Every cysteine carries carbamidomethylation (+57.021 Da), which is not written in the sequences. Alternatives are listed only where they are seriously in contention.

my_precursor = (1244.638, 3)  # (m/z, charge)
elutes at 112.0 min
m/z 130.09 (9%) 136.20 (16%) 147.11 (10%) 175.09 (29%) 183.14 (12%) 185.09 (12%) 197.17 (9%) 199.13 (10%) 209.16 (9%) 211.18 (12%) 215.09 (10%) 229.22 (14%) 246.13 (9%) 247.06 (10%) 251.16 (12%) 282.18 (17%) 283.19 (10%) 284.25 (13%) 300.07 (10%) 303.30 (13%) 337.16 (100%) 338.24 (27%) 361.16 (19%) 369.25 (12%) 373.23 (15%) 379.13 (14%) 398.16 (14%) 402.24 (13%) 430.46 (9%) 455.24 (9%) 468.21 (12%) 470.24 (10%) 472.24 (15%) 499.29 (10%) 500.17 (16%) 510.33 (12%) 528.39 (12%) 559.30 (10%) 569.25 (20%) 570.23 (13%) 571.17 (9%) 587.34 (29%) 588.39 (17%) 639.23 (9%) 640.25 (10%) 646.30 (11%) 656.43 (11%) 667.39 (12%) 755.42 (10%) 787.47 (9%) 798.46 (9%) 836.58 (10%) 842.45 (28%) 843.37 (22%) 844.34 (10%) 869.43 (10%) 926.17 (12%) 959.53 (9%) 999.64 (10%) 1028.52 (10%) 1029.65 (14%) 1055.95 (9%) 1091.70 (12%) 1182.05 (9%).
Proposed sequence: [Gln->pyro-Glu]-QPQYSPLAVEEQVVAIFLGTQGHLDSVPVEDVQR (prob. 90%)
Bond coverage: 11 of 33
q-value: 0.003
Fragment matches:
ion	m/z
y1	175.09
y2	303.30
y3	402.24
y5	646.30
y6(2+)	373.23
y7	842.45
y9	1028.52
b2	209.16
b3	337.16
b4	500.17
b5	587.34
y4-H2O	499.29
b5-H2O	569.25
a4	472.24
a5	559.30
immonium Y	136.20

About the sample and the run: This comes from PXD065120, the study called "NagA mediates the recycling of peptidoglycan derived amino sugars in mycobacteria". Source organism: Mycolicibacterium smegmatis. Conditions of this sample: material: whole cells; medium: Middlebrook 7H9; time: mid-exponential phase (OD600 0.8); genotype: nagA deletion mutant. Digestion: trypsin. Acquisition was done on Orbitrap Fusion. Fragment tolerance: 0.5 m/z.